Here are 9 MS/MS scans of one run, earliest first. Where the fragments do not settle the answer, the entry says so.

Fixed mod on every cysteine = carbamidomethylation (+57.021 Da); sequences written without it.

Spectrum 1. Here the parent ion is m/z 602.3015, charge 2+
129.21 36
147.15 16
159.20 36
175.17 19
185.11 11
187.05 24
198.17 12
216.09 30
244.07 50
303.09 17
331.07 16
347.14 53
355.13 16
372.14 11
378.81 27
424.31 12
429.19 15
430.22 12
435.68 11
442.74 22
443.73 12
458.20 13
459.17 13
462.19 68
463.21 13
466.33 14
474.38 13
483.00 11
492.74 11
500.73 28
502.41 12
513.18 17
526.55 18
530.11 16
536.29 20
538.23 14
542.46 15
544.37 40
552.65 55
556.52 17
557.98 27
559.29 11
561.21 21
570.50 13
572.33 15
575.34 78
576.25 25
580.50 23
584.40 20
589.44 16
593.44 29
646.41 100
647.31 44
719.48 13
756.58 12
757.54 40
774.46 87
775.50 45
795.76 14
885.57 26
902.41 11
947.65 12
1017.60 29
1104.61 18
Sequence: VSN(+0.98)QQAIDTAR (0.98)
PTMs: deamidation on N3; Bonds covered: 9 of 10; Precursor neutral mass: 1202.588 Da
Peak identities: 646.41 [y6+]; 774.46 [y7+]; 575.34 [y5+]; 462.19 [y4+]; 552.65 [y10++]; 347.14 [y3+]; 775.50 [y7+ 13C]; 647.31 [y6+ 13C]; 159.20 [a2+]; 1017.60 [y9+]; 593.44 [parent-H2O++]; 576.25 [y5+ 13C]; 187.05 [b2+]; 175.17 [y1+]; 1104.61 [y10+]; 463.21 [y4+ 13C]; 902.41 [y8+]

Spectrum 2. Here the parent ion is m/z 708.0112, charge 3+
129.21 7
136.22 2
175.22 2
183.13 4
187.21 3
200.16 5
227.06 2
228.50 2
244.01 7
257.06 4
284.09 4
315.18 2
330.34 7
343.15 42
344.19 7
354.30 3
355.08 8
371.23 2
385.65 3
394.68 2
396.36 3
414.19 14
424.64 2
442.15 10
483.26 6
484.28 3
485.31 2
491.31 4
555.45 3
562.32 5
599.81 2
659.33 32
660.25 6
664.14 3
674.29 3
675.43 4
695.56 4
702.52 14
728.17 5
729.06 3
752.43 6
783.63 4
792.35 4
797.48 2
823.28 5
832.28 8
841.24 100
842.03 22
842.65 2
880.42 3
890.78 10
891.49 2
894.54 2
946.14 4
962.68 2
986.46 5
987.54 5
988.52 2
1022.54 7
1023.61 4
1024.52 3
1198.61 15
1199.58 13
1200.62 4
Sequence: VDQVPEGAKPN(+0.98)GAAQPAGSGDR (0.80); else VDQVPEGAKPNGAAQ(+0.98)PAGSGDR (0.15)
Precursor neutral mass: 2121.012 Da
Peak identities for the first candidate: 841.24 [y18++]; 343.15 [b3+]; 659.33 [y7+]; 1198.61 [y13+]; 414.19 [a4+]; 1199.58 [y13+ 13C]; 890.78 [y19++]; 442.15 [b4+]; 832.28 [y18-H2O++ or y18-NH3++]; 660.25 [y7+ 13C]; 986.46 [y11+]; 562.32 [y6+]; 491.31 [y5+]; 792.35 [y17++]; 187.21 [a2+]; 599.81 [y13++]; 175.22 [y1+]; 315.18 [a3+]

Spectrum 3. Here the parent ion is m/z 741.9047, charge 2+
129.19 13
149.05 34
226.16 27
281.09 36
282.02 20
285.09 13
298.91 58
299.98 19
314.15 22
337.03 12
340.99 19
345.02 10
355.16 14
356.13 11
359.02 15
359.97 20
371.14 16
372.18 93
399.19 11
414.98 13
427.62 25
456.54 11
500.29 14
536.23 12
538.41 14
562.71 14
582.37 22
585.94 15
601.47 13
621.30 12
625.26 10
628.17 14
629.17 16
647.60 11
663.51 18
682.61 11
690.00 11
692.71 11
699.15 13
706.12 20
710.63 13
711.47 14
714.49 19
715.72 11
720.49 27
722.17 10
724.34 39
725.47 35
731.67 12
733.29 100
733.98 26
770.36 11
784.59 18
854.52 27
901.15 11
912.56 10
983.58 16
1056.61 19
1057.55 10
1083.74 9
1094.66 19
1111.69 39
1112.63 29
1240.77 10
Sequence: not identified
Precursor neutral mass: 1481.795 Da

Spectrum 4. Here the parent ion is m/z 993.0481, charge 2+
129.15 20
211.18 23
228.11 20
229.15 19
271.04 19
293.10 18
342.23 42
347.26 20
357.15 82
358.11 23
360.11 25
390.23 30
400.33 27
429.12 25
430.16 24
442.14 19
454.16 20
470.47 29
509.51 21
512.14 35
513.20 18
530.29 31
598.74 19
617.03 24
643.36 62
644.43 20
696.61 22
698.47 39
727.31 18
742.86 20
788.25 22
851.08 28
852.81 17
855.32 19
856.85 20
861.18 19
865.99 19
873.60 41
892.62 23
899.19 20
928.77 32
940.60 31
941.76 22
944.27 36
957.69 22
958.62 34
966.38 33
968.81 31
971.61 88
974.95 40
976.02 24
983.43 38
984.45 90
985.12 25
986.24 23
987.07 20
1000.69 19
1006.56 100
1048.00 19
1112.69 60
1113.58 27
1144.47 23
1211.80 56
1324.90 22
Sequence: (+43.01)-SASASTIIVGDKNVELPIK (0.65)
Precursor neutral mass: 1984.082 Da
Peak identities: 984.45 [parent-H2O++]; 357.15 [y3+]; 643.36 [b7-H2O+]; 1112.69 [y10+]; 1211.80 [y11+]; 342.23 [b4-H2O+]; 873.60 [b9+]; 698.47 [y6+]; 530.29 [b6-H2O+]; 940.60 [y8+]; 470.47 [y4+]; 1113.58 [y10+ 13C]; 360.11 [b4+]; 358.11 [y3+ 13C]; 892.62 [y17++]; 941.76 [y8+ 13C]; 1324.90 [y12+]; 129.15 [y1-H2O+]; 644.43 [b7-H2O+ 13C]

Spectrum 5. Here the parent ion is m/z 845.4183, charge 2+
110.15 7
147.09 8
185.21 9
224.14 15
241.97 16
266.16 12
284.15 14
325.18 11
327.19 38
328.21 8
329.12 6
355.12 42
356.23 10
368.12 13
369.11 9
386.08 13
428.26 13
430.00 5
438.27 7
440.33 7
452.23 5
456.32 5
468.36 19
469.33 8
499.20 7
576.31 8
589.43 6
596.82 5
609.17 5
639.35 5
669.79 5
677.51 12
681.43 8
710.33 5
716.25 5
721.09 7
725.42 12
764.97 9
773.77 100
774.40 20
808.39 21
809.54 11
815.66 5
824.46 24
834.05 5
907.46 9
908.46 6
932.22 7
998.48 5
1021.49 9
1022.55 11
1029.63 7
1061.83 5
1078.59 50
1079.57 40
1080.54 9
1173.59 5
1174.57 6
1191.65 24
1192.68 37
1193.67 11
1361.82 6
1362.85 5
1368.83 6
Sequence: (+43.01)-TPSGIIGNVMTYEHK (0.90)
PTMs: carbamylation on the N-terminus; Bonds covered: 13 of 14; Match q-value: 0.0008; Precursor neutral mass: 1688.822 Da
Peak identities: 773.77 [y14++]; 1078.59 [y9+]; 1079.57 [y9+ 13C]; 1191.65 [y10+]; 808.39 [y6+]; 241.97 [b2+]; 224.14 [b2-H2O+]; 284.15 [y2+]; 368.12 [b4-H2O+]; 386.08 [b4+]; 677.51 [y5+]; 266.16 [y2-H2O+]; 809.54 [y6+ 13C]; 1021.49 [y8+]; 907.46 [y7+]; 681.43 [y12++]; 147.09 [y1+]; 576.31 [y4+]; 499.20 [b5+]; 110.15 [immonium H]; 908.46 [y7+ 13C]; 1361.82 [y12+]; 1174.57 [y10-NH3+]; 1173.59 [y10-H2O+]; 1362.85 [y12+ 13C]

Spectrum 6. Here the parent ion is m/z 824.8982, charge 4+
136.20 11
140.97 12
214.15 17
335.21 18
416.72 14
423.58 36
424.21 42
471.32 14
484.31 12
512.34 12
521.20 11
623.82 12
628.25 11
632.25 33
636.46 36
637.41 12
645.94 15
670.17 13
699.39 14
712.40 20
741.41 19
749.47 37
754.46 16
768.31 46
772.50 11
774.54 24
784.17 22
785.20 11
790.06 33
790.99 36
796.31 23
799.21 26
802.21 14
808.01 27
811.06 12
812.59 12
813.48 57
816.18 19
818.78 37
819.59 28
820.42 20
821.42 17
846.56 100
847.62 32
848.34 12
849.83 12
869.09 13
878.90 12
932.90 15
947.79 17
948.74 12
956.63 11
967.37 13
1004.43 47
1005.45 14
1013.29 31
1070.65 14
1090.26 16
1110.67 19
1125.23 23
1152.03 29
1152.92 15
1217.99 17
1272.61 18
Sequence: unassigned
Precursor neutral mass: 3295.564 Da

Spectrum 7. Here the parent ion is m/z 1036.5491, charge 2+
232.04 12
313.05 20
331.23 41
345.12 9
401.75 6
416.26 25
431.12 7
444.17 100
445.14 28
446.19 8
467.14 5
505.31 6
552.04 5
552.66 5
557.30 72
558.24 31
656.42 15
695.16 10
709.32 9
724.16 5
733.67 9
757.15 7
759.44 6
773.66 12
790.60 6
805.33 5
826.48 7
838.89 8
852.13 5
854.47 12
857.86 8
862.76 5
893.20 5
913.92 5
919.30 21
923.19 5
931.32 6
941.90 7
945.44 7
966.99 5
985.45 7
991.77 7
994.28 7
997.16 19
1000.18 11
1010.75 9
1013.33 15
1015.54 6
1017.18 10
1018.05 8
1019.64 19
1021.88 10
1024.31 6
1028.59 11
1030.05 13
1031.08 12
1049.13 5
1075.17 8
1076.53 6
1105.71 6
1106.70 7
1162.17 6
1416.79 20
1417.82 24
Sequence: (+43.01)-ATDILVPTLGESVSEATIGR (0.90)
PTMs: carbamylation on the N-terminus; Bonds covered: 10 of 19; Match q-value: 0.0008; Precursor neutral mass: 2071.084 Da
Peak identities: 444.17 [b4+]; 557.30 [b5+]; 331.23 [b3+]; 558.24 [b5+ 13C]; 445.14 [b4+ 13C]; 416.26 [a4+]; 919.30 [y9+]; 313.05 [b3-H2O+]; 1416.79 [y14+]; 656.42 [b6+]; 854.47 [b8+]; 232.04 [y2+]; 709.32 [y14++]; 345.12 [y3+]; 733.67 [y7+]; 826.48 [a8+]; 1105.71 [y11+]

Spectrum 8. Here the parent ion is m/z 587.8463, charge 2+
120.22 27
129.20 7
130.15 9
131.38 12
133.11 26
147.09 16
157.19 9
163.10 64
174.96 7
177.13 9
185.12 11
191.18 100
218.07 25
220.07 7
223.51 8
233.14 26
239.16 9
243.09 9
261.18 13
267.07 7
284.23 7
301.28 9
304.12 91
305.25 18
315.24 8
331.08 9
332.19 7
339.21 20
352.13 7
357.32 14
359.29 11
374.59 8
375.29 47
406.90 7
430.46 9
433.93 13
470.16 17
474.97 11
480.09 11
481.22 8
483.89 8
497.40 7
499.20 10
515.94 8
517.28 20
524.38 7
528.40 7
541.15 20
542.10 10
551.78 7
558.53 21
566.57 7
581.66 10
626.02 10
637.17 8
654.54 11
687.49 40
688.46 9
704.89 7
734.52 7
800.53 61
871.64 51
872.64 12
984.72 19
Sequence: (+43.01)-FIAIEQVIAK (0.85)
PTMs: carbamylation on the N-terminus; Bonds covered: 7 of 9; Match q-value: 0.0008; Protein match: Polyphosphate kinase (ppk, A0A1S1P539); Precursor neutral mass: 1173.678 Da
Peak identities: 191.18 [b1+]; 304.12 [b2+]; 163.10 [a1+]; 800.53 [y7+]; 871.64 [y8+]; 375.29 [b3+]; 687.49 [y6+]; 120.22 [immonium F]; 558.53 [y5+]; 984.72 [y9+]; 147.09 [y1+]; 357.32 [b3-H2O+]; 872.64 [y8+ 13C]; 430.46 [y4+]; 130.15 [y1-NH3+]; 688.46 [y6+ 13C]; 483.89 [y9-H2O++]; 129.20 [y1-H2O+]

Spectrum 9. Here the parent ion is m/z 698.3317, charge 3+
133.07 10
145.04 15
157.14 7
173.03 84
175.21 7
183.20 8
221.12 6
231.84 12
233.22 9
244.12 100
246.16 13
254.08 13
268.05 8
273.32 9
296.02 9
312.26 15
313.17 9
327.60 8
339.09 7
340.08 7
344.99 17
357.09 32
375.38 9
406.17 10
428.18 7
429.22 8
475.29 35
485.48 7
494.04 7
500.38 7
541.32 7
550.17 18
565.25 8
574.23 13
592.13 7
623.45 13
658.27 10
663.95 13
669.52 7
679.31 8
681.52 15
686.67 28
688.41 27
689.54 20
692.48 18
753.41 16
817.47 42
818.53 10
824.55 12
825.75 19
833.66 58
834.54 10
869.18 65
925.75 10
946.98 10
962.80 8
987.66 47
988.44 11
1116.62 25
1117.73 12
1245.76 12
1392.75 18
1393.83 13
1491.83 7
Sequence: (+43.01)-EALACLFEEGLENVYHR (0.90)
PTMs: carbamylation on the N-terminus; Bonds covered: 14 of 16; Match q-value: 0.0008; Precursor neutral mass: 2091.973 Da
Peak identities: 244.12 [b2+]; 173.03 [b1+]; 869.18 [y14++]; 833.66 [y13++]; 987.66 [y8+]; 817.47 [y6+]; 475.29 [y3+]; 357.09 [b3+]; 688.41 [y5+]; 1116.62 [y9+]; 1392.75 [y11+]; 692.48 [parent-H2O+++]; 344.99 [y5++]; 753.41 [y12++]; 312.26 [y2+]; 145.04 [a1+]; 623.45 [y10++]; 1393.83 [y11+ 13C]; 1117.73 [y9+ 13C]; 824.55 [y13-H2O++]; 1245.76 [y10+]; 818.53 [y6+ 13C]; 925.75 [y15++]; 485.48 [y8-H2O++]; 428.18 [b4+]; 175.21 [y1+]; 339.09 [b3-H2O+]

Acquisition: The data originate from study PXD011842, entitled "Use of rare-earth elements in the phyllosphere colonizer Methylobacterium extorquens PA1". Organism of origin: Methylorubrum extorquens PA1. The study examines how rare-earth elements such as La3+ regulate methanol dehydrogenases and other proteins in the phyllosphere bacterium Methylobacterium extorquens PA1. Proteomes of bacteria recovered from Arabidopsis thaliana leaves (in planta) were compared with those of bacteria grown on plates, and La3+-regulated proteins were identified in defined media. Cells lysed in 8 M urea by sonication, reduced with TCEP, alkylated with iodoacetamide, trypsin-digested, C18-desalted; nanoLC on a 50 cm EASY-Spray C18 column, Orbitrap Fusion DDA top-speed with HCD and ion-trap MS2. Recorded for this sample: strain: PA1; material: bacterial cells; setting: in planta (Arabidopsis thaliana phyllosphere). Enzymatic digestion was performed using trypsin. Spectra were recorded on Orbitrap Fusion using HCD fragmentation. MS2 resolution: low (0.5 m/z tolerance).